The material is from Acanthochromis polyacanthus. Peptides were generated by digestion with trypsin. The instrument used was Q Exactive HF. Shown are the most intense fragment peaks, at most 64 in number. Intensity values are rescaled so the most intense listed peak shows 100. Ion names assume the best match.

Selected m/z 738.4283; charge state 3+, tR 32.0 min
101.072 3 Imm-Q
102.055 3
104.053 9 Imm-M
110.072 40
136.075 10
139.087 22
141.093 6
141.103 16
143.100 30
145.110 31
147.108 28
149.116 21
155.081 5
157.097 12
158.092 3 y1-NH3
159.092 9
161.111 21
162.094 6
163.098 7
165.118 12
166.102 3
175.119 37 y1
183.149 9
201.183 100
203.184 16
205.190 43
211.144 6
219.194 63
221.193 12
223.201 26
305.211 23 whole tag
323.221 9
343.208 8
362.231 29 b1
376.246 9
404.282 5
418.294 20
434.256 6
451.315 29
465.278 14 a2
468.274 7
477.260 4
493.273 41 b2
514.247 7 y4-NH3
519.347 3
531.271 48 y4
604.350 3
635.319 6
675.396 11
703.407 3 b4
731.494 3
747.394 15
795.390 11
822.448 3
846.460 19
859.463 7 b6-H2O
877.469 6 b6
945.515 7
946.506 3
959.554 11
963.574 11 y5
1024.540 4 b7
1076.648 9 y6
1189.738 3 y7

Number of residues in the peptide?
It contains 14 residues.

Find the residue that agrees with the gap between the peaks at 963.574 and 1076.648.
Difference 113.074, in line with leucine or isoleucine (L/I) (residue mass 113.084).

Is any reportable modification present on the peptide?
Yes, it bears an iTRAQ 8-plex tag on the N-terminus and an iTRAQ 8-plex tag on K10.

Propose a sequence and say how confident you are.
[iTRAQ8plex]-GMPLSSFLLK[iTRAQ8plex]PMQR, probability 99%

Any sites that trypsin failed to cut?
Missed cleavages: none.